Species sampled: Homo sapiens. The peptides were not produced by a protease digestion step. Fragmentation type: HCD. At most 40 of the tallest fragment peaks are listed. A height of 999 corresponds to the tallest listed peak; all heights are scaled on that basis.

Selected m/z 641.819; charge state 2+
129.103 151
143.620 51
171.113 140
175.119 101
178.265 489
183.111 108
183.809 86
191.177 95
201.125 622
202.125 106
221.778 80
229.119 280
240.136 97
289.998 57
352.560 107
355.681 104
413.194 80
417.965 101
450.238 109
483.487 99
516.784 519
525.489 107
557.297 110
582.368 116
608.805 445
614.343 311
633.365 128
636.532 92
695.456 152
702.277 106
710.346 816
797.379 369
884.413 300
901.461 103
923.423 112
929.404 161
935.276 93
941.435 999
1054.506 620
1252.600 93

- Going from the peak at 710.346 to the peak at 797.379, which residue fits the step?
  The residue matching the gap of 87.033 is serine (S), residue mass 87.032.

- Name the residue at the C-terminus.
  Arginine, symbol R.

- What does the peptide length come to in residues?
  12 amino acid residues.

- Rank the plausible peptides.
  EVLGSSPYTSSR
Match probability: 99%

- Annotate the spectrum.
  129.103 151 ?
143.620 51 ?
171.113 140 LG internal
175.119 101 y1
178.265 489 ?
183.111 108 ?
183.809 86 ?
191.177 95 ?
201.125 622 a2
202.125 106 ?
221.778 80 ?
229.119 280 b2
240.136 97 ?
289.998 57 ?
352.560 107 ?
355.681 104 y6^2+
413.194 80 ?
417.965 101 ?
450.238 109 y4
483.487 99 ?
516.784 519 ?
525.489 107 ?
557.297 110 ?
582.368 116 ?
608.805 445 ?
614.343 311 ?
633.365 128 ?
636.532 92 ?
695.456 152 ?
702.277 106 ?
710.346 816 y6
797.379 369 y7
884.413 300 y8
901.461 103 ?
923.423 112 y9-H2O
929.404 161 ?
935.276 93 ?
941.435 999 y9
1054.506 620 y10
1252.600 93 ?

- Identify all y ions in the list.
  y1, y4, y6, y7, y8, y9 and y10.